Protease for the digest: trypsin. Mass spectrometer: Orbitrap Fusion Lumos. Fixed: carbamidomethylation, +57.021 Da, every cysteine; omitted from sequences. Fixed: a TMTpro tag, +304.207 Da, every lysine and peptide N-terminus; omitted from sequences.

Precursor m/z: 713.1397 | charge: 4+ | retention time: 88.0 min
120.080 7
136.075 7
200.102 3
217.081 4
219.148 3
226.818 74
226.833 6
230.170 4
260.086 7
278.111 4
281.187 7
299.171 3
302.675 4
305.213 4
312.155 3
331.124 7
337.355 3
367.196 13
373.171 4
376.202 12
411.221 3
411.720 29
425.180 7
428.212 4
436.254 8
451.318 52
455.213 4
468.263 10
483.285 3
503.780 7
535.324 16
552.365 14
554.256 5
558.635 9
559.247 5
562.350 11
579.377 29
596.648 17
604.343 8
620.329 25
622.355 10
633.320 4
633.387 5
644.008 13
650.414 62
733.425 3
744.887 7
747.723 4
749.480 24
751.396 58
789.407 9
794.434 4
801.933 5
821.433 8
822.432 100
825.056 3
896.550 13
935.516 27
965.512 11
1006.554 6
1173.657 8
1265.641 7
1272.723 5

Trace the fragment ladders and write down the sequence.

The precursor is at m/z 713.1397, its charge is 4+, and its neutral mass is 2848.530 Da.

Reading from the C-terminal end, the y series starts at water plus a proton (19.018):
y1 451.318: +432.300 = K(+304.21)
y2 579.377: +128.059 = Q
y3 650.414: +71.037 = A
y4 749.480: +99.066 = V
y5 896.550: +147.070 = F
y7 1173.657: +277.107 = a mass that would fit N + Y
y8 1272.723: +99.066 = V
Interval from the last y ion to the full peptide (MH+): 1576.81 = unidentified residues

In the b series, reading runs from the N-terminus and begins at a proton (1.007):
b1 436.254: +435.247 = M with the terminal +304.21
b2 535.324: +99.070 = V
b3 622.355: +87.031 = S
b4 751.396: +129.041 = E
b5 822.432: +71.036 = A
b6 935.516: +113.084 = L/I
b7 1006.554: +71.038 = A
b 1265.641: +259.087 = a mass that would fit C(+57.02) + V, or M + Q

The complement of y 1272.723 lies 312.18 from b 1265.641: unidentified residues

These singly charged ions give only part of the sequence: MVSEALA(259.087 Da)(312.18 Da)V(277.107 Da)FVAQK. Each L may be isoleucine.

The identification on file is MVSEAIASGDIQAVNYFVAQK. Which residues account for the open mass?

- SGD: calculated 259.080, observed 259.087
- IQA: calculated 312.180, observed 312.18
- NY: calculated 277.106, observed 277.107
Whole peptide: calculated 2848.529 Da, measured 2848.530.

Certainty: almost certain, 99%
Explained peaks: 120.080 is imm(F), 136.075 is imm(Y), 200.102 is QA internal, 217.081 is SE internal, 260.086 is SGD internal, 278.111 is NY internal, 299.171 is QAV internal, 305.213 is whole tag, 331.124 is ASGD internal, 373.171 is SGDI internal, 425.180 is NYF internal, 428.212 is DIQA internal, 436.254 is b1+, 451.318 is y1+, 535.324 is b2+, 562.350 is y2-NH3+, 579.377 is y2+, 604.343 is b3-H2O+, 622.355 is b3+, 633.387 is y3-NH3+, 650.414 is y3+, 749.480 is y4+, 751.396 is b4+, 794.434 is a5+, 822.432 is b5+, 896.550 is y5+, 935.516 is b6+, 1006.554 is b7+, 1173.657 is y7+, 1265.641 is b10+, 1272.723 is y8+